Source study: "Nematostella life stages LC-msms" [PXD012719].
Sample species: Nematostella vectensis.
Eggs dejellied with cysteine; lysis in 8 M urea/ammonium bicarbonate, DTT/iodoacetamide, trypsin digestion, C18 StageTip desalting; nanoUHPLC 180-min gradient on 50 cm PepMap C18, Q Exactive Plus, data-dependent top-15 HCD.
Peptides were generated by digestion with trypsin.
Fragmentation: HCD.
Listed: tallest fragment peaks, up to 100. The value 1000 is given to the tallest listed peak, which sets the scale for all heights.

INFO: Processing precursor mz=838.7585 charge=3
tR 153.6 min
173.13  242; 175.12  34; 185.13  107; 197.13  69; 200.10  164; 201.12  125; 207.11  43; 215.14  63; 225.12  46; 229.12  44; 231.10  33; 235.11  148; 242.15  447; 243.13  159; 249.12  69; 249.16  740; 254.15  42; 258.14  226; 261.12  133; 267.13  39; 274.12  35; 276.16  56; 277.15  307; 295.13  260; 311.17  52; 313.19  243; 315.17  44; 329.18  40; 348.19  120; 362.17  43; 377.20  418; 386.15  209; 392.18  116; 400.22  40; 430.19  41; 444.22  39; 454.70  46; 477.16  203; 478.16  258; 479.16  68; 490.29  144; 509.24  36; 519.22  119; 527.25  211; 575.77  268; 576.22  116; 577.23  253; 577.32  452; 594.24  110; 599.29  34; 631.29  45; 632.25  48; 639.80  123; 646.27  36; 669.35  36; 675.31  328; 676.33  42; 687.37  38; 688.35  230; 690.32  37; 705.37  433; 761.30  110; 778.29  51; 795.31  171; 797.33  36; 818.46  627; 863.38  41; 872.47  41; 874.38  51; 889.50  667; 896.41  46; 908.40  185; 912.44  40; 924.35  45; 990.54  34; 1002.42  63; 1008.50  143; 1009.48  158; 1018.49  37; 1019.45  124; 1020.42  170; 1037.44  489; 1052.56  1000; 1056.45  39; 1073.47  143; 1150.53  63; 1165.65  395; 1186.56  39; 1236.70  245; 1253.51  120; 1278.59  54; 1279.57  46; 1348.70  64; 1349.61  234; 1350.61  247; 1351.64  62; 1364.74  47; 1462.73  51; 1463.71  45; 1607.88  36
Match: YIDSDSNLELQALYALQSLTEK - near certain
Calculated mass: 2513.2537 Da
Mass error: -0.0 ppm
Intensity explained: 67%
Cleavages seen: 17 of 21
Protein match: Eukaryotic translation initiation factor 4 gamma 2 (NEMVEDRAFT_v1g130495, A7ST03)
Location: 733-754
Measured neutral mass: 2513.254 Da
Residues whose order the peaks leave open: Y1-I2, S4-D5, S6-N7, E21-K22
What each peak is:
- internal-SL-CO, 173.13
- internal-AL, 185.13
- internal-LT-H2O, 197.13
- internal-QA, 200.10
- internal-SL, 201.12
- internal-YA-CO, 207.11
- internal-LT, 215.14
- internal-LE-H2O, 225.12
- internal-ID, 229.12
- internal-TE, 231.10
- internal-YA, 235.11
- internal-LQ, 242.15
- internal-LE, 243.13
- a2, 249.16
- y2-H2O, 258.14
- y2, 276.16
- b2, 277.15
- internal-LQS-H2O, 311.17
- internal-LQA, 313.19
- internal-SNL, 315.17
- internal-LQS, 329.18
- internal-ALY, 348.19
- y3, 377.20
- b3, 392.18
- internal-ALQS, 400.22
- internal-DSNL, 430.19
- y4, 490.29
- y5, 577.32
- b5, 594.24
- y6-H2O, 687.37
- y6-NH3, 688.35
- y6, 705.37
- b7-NH3, 778.29
- b7, 795.31
- y7, 818.46
- y8-NH3, 872.47
- y8, 889.50
- b8, 908.40
- b9-NH3, 1020.42
- b9, 1037.44
- y9, 1052.56
- b10, 1150.53
- y10, 1165.65
- b11, 1278.59
- b12, 1349.61
- b12 isotope, 1350.61
- y12, 1364.74